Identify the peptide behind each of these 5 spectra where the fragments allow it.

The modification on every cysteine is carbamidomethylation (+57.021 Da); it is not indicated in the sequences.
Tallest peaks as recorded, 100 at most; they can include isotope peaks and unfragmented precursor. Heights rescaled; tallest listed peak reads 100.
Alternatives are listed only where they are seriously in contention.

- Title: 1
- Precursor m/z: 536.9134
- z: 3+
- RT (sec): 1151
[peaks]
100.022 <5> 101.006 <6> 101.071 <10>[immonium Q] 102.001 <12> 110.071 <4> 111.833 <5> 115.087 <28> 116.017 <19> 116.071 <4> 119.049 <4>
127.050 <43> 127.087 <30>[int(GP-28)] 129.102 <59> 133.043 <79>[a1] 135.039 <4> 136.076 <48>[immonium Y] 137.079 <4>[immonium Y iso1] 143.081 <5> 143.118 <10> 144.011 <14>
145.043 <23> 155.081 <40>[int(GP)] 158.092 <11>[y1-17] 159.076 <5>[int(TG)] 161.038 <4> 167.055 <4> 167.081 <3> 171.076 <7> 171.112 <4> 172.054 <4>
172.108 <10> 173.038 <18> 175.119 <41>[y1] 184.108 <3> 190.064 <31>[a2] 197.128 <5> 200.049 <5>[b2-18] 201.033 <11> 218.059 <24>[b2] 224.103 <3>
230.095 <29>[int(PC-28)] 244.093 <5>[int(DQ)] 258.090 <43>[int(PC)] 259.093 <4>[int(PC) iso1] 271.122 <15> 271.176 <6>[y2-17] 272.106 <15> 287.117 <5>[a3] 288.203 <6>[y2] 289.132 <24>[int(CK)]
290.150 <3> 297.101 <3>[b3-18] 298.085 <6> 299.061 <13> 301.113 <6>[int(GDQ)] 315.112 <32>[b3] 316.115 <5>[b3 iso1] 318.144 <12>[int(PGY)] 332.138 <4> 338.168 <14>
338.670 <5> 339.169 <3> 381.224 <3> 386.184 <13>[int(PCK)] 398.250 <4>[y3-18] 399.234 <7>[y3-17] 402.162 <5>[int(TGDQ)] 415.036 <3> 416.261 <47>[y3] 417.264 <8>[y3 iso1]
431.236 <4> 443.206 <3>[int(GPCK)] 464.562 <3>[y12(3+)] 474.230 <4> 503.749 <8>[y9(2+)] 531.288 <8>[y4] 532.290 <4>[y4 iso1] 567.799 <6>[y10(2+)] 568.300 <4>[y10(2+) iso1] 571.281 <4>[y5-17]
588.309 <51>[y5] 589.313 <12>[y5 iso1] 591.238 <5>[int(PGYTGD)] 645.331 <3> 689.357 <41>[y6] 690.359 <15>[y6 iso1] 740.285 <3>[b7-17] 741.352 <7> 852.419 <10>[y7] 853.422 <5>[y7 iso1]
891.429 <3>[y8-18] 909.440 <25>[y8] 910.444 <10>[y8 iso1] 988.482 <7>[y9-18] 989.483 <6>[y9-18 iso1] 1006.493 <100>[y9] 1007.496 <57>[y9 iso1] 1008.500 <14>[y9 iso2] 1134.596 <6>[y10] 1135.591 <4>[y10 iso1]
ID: CGPCKPGYTGDQIR, 99%
Modified residues: only the fixed ones; Cleavages seen: 12 of 13; Taxon: Homo sapiens; Neutral mass: 1607.718 Da

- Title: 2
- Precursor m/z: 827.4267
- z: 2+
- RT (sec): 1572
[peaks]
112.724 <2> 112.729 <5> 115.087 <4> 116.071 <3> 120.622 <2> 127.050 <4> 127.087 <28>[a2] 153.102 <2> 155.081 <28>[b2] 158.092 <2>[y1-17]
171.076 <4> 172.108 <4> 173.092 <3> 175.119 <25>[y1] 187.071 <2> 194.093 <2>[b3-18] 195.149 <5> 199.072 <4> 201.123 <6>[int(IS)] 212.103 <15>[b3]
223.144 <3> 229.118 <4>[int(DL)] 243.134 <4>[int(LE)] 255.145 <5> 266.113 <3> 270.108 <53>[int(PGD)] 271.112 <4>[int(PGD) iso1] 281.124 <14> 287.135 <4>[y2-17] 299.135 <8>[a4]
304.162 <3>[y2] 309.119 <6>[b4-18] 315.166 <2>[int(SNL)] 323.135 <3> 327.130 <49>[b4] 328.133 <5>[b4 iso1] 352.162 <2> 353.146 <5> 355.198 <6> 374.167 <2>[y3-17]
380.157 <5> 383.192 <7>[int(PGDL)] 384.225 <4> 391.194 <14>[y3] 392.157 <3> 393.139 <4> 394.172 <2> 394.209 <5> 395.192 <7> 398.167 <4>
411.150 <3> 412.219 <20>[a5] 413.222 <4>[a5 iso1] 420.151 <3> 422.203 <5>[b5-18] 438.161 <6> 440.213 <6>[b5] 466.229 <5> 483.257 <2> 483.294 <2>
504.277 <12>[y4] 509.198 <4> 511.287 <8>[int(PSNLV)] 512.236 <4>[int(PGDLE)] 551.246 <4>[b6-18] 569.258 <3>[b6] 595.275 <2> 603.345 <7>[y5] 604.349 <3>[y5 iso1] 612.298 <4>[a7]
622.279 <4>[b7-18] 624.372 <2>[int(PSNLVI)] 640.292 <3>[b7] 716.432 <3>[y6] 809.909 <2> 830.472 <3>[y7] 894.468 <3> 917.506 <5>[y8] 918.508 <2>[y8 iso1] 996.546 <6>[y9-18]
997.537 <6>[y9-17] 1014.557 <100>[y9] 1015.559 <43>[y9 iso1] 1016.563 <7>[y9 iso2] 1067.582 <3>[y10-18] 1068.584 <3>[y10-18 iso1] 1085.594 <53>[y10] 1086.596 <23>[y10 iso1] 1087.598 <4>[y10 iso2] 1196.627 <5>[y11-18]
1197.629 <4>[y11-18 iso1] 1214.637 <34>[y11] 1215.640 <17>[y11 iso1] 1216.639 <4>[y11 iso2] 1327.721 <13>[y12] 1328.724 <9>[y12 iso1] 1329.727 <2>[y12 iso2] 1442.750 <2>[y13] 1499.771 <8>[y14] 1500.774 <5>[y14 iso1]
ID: GPGDLEAPSNLVISER, 99%
Modified residues: none; Cleavages seen: 14 of 15; Taxon: Homo sapiens; Neutral mass: 1652.839 Da

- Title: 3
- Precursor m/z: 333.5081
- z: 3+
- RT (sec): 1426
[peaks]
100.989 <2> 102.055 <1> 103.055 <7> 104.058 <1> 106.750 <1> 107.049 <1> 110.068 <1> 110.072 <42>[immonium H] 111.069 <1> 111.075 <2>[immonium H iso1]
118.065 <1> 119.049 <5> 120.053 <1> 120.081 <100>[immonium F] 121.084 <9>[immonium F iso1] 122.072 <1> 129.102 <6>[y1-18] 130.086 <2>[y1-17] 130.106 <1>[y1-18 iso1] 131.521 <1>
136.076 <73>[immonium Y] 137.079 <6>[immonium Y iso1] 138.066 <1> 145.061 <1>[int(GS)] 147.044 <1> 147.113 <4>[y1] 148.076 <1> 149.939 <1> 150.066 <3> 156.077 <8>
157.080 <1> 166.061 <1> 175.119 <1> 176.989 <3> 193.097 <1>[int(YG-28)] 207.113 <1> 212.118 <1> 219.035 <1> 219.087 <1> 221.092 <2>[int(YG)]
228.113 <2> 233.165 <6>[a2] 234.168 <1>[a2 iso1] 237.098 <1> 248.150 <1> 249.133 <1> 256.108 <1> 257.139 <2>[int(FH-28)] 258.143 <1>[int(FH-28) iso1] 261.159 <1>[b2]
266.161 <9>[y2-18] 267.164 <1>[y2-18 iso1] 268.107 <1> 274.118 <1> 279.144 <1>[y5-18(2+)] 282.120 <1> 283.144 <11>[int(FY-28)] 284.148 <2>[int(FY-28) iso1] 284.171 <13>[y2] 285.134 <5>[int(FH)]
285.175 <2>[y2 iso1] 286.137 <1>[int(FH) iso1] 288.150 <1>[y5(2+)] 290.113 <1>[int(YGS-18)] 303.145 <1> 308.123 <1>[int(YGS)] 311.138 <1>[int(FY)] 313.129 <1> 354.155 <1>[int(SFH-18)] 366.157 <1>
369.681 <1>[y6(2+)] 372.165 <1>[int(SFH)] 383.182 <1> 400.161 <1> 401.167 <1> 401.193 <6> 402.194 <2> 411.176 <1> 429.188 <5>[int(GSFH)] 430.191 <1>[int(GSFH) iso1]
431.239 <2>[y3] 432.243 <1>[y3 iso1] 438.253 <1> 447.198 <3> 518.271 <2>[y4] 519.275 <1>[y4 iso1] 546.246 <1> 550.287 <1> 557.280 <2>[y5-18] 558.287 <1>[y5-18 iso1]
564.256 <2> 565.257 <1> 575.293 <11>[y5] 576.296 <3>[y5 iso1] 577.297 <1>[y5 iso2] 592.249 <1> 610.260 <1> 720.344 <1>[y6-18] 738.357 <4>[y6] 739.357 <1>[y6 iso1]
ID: IFYGSFHK, 50% or LFYGSFHK, 50%
Neutral mass: 997.502 Da

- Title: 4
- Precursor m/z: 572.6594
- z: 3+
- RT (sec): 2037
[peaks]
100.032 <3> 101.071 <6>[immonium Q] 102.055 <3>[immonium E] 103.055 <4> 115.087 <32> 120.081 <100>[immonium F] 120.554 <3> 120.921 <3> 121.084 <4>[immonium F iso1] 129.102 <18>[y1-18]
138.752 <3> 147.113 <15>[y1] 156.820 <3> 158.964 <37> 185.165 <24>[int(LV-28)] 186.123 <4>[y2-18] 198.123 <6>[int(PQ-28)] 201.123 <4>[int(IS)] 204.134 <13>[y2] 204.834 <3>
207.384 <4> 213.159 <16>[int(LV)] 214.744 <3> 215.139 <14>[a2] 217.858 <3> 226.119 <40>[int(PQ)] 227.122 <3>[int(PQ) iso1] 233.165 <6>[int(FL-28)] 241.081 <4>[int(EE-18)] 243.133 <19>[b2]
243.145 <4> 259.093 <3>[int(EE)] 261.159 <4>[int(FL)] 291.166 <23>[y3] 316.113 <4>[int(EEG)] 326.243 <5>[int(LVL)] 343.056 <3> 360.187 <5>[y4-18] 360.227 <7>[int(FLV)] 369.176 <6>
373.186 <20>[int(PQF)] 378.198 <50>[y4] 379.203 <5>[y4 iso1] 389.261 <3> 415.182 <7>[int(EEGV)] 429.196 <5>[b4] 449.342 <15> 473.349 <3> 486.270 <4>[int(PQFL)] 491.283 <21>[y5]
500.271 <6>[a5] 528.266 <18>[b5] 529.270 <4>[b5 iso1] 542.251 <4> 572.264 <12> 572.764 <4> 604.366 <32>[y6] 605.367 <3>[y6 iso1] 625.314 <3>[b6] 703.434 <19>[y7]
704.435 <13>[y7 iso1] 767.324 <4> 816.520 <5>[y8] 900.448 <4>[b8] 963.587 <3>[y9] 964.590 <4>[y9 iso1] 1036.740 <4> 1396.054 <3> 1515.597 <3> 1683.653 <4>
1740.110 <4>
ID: IEEGVPQFLVLISSGK, 99%
Modified residues: none; Cleavages seen: 13 of 15; Taxon: Homo sapiens; Neutral mass: 1714.956 Da

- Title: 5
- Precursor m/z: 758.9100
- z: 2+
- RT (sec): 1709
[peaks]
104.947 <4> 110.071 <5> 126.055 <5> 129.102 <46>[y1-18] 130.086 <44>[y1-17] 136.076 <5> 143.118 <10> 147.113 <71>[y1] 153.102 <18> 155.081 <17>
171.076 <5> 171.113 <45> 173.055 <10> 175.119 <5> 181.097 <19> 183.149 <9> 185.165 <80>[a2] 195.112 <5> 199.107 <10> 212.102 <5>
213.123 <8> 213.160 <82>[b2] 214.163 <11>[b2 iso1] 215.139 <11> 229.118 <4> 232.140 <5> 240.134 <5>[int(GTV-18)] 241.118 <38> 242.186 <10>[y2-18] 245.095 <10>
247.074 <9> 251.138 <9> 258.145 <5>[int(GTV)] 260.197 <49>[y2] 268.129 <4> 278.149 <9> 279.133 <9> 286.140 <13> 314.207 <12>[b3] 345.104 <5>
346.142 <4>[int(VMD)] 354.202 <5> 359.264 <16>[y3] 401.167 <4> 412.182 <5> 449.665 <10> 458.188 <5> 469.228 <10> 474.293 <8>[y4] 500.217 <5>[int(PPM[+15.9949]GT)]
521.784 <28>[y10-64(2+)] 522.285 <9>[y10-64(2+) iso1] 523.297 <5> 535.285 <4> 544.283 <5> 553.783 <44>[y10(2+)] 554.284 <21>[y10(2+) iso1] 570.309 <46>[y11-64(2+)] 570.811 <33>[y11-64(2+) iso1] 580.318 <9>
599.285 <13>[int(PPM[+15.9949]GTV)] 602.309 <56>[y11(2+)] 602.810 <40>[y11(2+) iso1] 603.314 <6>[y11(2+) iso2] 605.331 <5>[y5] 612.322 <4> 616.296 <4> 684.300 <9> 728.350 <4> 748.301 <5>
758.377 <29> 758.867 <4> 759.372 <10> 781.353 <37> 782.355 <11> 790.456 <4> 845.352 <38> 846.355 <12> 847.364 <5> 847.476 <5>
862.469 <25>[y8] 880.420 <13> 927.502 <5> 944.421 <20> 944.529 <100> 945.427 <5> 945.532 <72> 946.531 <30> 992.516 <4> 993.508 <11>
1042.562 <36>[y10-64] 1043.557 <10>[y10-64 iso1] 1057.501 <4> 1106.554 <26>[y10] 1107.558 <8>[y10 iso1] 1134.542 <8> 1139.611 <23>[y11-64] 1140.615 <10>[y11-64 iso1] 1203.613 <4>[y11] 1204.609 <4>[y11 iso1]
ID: VLTPPM[+15.9949]GTVMDVLK, 99%
Modified residues: oxidation on M6; Cleavages seen: 9 of 13; Taxon: Homo sapiens; Neutral mass: 1515.805 Da

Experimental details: This sample is of Homo sapiens origin. Dupuytren's disease tissue (cord and nodule) and normal palmar fascia from surgical patients were cultured as explants with heavy lysine labelling, and tissue extracts were analysed by label-free proteomics to compare matrisomal protein composition. Tissue was processed with or without a chondroitinase ABC pretreatment step before sequential guanidine and RapiGest extraction. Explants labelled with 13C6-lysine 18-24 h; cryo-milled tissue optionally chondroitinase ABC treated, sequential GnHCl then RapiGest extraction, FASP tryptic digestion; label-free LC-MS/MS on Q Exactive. The digesting enzyme was trypsin. What were the spectra measured on? Q Exactive.